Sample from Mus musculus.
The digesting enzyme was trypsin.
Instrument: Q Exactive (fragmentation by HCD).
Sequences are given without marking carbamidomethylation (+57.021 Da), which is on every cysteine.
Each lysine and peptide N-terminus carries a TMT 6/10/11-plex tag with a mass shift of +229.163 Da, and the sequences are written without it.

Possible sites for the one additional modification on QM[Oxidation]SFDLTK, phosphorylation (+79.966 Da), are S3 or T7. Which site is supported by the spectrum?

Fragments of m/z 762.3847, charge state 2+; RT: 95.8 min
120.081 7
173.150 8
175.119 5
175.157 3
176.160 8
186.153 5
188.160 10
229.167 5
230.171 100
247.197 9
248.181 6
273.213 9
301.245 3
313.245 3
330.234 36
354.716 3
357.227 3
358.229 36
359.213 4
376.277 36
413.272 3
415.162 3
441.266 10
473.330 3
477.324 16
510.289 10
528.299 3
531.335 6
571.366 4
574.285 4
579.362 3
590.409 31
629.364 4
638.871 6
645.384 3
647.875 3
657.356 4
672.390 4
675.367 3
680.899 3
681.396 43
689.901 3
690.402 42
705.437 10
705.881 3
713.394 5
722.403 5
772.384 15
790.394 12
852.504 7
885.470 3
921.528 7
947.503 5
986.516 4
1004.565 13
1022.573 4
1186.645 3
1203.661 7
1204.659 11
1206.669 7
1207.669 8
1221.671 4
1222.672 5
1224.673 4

The ion evidence from y2 at 477.324, y3 at 590.409 and y4 at 705.437 matches a modified S3 and not a modification on T7. Site: S3. Peptide: QM[Oxidation]S[Phospho]FDLTK.

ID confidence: 99%
Annotated peaks: cleaved tag at 230.171, b1 at 358.229, y1 at 376.277, a1 at 330.234, y3 at 590.409, y2 at 477.324, y4 at 705.437, b2-CH4SO at 441.266, imm(F) at 120.081, y6-H3PO4 at 921.528, y5 at 852.504, p-H3PO4^2 at 713.394, b3-H3PO4 at 574.285